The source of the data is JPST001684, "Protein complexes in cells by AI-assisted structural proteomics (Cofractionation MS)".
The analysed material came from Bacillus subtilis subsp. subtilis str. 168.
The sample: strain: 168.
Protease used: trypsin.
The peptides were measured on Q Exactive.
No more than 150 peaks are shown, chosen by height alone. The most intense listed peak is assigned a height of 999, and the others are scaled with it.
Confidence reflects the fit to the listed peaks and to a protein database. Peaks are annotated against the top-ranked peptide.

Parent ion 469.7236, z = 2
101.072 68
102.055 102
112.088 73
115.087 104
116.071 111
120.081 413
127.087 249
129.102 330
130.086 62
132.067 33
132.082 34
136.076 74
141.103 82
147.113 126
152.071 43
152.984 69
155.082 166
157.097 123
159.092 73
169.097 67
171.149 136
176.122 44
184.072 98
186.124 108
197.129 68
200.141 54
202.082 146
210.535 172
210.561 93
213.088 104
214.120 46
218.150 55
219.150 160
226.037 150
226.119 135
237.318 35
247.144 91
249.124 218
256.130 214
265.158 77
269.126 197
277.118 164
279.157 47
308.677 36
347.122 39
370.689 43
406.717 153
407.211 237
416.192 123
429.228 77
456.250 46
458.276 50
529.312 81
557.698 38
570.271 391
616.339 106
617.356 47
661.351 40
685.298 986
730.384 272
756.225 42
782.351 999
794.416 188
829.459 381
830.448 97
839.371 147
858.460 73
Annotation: 407.211 -> y3 +TMR; 570.271 -> y4 +Y; 685.298 -> y5 +N[Deamidated]; 782.351 -> y6 +P; 839.371 -> y7 +G; 157.097 -> b2 +VG; 129.102 -> a2; 112.088 -> imm(R-NH3); 136.076 -> imm(Y)
First choice: VGPN[Deamidated]YTMR
Reliability: 0.99
Calculated mass: 937.4328 Da; Precursor mass error: -0.1 ppm; Cleavages seen: 5 of 7; Organism: Bacillus subtilis; Neutral mass: 937.433 Da